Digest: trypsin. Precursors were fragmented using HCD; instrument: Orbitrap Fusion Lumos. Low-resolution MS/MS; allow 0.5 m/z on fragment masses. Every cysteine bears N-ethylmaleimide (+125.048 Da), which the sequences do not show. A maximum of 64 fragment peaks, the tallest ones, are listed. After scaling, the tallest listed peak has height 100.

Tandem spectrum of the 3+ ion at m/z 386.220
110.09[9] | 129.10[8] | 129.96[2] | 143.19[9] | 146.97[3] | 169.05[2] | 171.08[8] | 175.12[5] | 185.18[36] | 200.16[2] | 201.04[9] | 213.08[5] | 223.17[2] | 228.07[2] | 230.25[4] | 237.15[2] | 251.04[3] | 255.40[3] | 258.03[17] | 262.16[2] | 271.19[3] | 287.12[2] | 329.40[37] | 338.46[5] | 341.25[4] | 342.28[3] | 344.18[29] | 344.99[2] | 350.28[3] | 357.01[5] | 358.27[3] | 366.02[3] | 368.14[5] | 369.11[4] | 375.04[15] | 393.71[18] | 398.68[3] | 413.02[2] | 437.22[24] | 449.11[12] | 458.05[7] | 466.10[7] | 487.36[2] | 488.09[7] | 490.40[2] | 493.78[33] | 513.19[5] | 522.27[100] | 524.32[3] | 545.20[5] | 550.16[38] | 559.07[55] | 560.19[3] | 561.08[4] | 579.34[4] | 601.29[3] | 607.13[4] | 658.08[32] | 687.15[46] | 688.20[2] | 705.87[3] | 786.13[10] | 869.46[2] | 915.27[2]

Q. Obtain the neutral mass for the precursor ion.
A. 1155.638 Da; that is (m/z − 1.00728) times 3.

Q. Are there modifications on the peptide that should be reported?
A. No reportable modification.

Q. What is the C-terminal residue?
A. That is arginine (R).

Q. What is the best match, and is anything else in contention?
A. LGAEVHIVYR (confidence 0.99)

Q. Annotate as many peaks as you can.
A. 175.12 y1, 437.22 y3, 550.16 y4, 687.15 y5, 344.18 y5++, 786.13 y6, 393.71 y6++, 915.27 y7, 493.78 y8++, 329.40 y8+++, 522.27 y9++, 171.08 b2, 607.13 b6, 449.11 y7-H2O++, 110.09 imm H, 688.20 y5 isotope

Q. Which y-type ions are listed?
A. y1, y3, y4, y5, y6, y7, y8 and y9.

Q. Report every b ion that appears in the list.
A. b2 and b6.

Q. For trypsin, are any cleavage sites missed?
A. There are none.

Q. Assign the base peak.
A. The peak at m/z 522.27 is the ion y9++, which here means the last 9 residues (GAEVHIVYR), charge 2+.